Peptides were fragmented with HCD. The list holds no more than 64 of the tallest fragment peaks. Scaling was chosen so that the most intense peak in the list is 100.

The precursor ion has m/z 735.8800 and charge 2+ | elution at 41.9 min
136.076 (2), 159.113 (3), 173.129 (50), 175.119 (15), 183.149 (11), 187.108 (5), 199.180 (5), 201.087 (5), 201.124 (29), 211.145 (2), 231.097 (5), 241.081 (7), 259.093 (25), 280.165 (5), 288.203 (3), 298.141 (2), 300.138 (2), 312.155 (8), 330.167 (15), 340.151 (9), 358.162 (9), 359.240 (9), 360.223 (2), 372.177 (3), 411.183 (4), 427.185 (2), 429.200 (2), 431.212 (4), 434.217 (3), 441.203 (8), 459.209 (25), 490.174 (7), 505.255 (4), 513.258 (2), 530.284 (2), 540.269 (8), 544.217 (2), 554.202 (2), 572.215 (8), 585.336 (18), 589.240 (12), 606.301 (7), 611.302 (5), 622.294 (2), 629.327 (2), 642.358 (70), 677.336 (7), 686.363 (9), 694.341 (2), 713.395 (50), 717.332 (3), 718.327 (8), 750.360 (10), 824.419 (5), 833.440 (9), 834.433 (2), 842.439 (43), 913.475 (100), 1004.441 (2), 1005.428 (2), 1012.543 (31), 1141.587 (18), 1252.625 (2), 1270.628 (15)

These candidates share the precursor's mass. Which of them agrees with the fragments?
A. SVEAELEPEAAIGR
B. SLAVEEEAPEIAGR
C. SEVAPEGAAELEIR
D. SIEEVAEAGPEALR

Choice D, SIEEVAEAGPEALR.

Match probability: 99%
Fragment assignments: 913.475 = y9, 642.358 = y6, 173.129 = a2, 713.395 = y7, 842.439 = y8, 1012.543 = y10, 201.124 = b2, 459.209 = b4, 259.093 = internal EE, 585.336 = y5, 1141.587 = y11, 1270.628 = y12, 330.167 = b3, 175.119 = y1, 359.240 = y3, 358.162 = internal EEV, 340.151 = internal EEV-H2O, 312.155 = b3-H2O, 441.203 = b4-H2O, 540.269 = b5-H2O, 241.081 = internal EE-H2O, 201.087 = internal AE, 824.419 = y8-H2O, 231.097 = internal EE-CO, 611.302 = b6-H2O, 431.212 = a4, 372.177 = internal IEE, 288.203 = y2, 298.141 = internal PEA, 1252.625 = y12-H2O, 429.200 = internal EEVA